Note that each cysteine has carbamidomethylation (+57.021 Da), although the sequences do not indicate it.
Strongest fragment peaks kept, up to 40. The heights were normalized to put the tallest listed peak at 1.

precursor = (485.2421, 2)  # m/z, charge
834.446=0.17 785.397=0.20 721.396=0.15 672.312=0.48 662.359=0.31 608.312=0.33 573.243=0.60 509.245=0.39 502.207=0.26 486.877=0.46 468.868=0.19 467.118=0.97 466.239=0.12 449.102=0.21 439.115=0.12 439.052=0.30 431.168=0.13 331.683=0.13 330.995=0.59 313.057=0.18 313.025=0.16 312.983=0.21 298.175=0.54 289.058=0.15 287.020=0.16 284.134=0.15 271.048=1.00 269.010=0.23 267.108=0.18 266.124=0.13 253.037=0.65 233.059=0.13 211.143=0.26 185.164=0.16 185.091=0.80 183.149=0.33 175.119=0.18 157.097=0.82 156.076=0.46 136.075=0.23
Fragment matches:
156.076	y1 +H
284.134	y2 +Q
431.168	y3 +M(+15.99)
502.207	y4 +A
573.243	y5 +A
672.312	y6 +V
785.397	y7 +L
185.091	b2 +SP
298.175	b3 +L
266.124	y2-H2O
267.108	y2-NH3
509.245	y5-CH4SO
608.312	y6-CH4SO
721.396	y7-CH4SO
157.097	a2
Plausible peptides:
* SPLVAAM(+15.99)QH [very strong]
PTMs: oxidation on M7
Calculated mass: 968.4750 Da
Share of listed intensity explained: 42%
Bonds covered: 7 of 8
Organism: Homo sapiens
Termini: one end was not made by the enzyme
Order not shown by the fragments: S1-P2

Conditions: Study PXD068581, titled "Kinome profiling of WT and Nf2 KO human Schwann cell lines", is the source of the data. The analysed material came from Homo sapiens. Kinome profiling of an immortalized human Schwann cell line (02.3 2lambda) comparing a control line with three NF2 knockout clones generated by CRISPR-Cas9, to find kinases altered by NF2 loss in schwannoma models. Kinases were enriched by multiplexed inhibitor beads and measured by LC-MS/MS. The sample: strain: hTERT ipn02.3 2lambda Schwann cell line; material: cultured Schwann cells; genotype: NF2 knockout; clone: NF2 knockout clone 3; medium: DMEM with 10% fetal bovine serum; extract: multiplexed kinase inhibitor bead (MIB) enrichment. Proteins were digested with trypsin. Fragmentation by HCD; spectra measured on Q Exactive HF.